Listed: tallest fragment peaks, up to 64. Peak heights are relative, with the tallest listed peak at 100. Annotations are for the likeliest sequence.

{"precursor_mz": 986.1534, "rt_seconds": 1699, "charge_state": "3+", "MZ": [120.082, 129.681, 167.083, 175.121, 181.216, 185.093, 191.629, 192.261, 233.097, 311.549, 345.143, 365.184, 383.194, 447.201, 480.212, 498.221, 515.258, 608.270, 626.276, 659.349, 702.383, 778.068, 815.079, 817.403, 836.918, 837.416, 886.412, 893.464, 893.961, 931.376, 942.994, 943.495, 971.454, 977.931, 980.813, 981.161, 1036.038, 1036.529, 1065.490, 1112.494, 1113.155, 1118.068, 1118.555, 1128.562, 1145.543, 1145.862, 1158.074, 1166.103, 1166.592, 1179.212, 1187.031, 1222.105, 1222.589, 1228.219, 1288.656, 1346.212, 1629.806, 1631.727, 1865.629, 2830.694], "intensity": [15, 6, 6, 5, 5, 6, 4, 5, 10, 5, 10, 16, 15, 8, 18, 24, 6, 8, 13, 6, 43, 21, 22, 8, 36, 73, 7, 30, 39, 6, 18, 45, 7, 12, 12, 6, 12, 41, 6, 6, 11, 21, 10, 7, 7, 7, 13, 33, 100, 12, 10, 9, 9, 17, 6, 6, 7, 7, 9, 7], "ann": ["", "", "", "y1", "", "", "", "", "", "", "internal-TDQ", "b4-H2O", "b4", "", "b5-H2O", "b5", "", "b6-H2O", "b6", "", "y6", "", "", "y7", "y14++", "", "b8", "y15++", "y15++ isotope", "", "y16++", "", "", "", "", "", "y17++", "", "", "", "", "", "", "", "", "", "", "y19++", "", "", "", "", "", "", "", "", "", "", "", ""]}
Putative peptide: (-17.03)-QGLTDQPYWVLPNHVHRDDPETTVR
Reliability: fairly high, 90%
Runners-up: n/a
Mods: cyclisation to pyroglutamate on the N-terminus
Elemental formula: C131H194N38O41
Calculated monoisotopic mass: 2955.4264 Da
Precursor mass error: +4.1 ppm
Bond coverage: 10 of 24
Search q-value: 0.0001
From protein: asparagine synthase (glutamine-hydrolyzing) (DEACI_2460, A0A8S0WZ31)
Residues whose order the peaks leave open: Q1-T4, P7-Y8, P12-D18, P20-V24

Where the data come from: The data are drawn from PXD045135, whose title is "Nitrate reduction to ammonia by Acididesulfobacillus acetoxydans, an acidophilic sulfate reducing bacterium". Sampled organism(s): Acididesulfobacillus acetoxydans. Recorded for this sample: strain: DSM 29876; material: cells; medium: anoxic basal medium with glycerol and yeast extract; time: mid-exponential phase; treatment: sulfate as electron acceptor (20 mM sulfate). The protein sample was treated with trypsin for digestion. Instrument used: Orbitrap Exploris 480. Fragmentation used: HCD.